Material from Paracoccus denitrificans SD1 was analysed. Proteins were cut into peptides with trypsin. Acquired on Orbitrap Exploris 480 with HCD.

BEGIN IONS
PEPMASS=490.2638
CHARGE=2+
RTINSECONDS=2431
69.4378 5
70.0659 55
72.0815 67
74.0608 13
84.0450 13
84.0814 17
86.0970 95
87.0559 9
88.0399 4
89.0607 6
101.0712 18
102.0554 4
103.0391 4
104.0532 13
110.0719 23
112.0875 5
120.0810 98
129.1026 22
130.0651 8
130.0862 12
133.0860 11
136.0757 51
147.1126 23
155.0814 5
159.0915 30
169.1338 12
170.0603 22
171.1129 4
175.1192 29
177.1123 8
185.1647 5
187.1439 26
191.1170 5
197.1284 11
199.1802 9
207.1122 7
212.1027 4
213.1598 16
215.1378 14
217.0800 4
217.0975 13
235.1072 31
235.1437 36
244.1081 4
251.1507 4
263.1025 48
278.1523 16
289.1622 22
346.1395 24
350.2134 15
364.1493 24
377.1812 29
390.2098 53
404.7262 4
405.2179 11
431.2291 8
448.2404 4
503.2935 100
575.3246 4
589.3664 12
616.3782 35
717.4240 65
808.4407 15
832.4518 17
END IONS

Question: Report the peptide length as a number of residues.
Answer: Its length is 9 residues.

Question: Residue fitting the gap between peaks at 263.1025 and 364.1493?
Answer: gap=101.0468; residue=threonine (T); residue mass=101.0477

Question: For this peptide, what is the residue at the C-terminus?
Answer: The residue is arginine (R).

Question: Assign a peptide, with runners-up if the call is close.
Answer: FDTIITGGR
How sure: almost certain

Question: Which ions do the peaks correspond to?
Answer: 503.2935 y5, 120.0810 F immonium, 86.0970 L/I immonium, 717.4240 y7, 390.2098 y4, 263.1025 b2, 616.3782 y6, 235.1072 a2, 175.1192 y1, 187.1439 internal TI-CO, 364.1493 b3, 346.1395 b3-H2O, 289.1622 y3, 832.4518 y8, 350.2134 y7-H2O++, 215.1378 internal TI, 74.0608 T immonium, 197.1284 internal TI-H2O, 112.0875 R-NH3 immonium, 217.0800 internal DT, 88.0399 D immonium

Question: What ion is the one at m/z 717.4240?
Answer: m/z 717.4240: y7, the last 7 residues (TIITGGR), charge 1+.

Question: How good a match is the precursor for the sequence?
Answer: The computed m/z is 490.2640; the error is therefore -0.4 ppm.

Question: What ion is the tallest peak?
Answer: Peak at m/z 503.2935, assigned y5: the last 5 residues (ITGGR), charge 1+.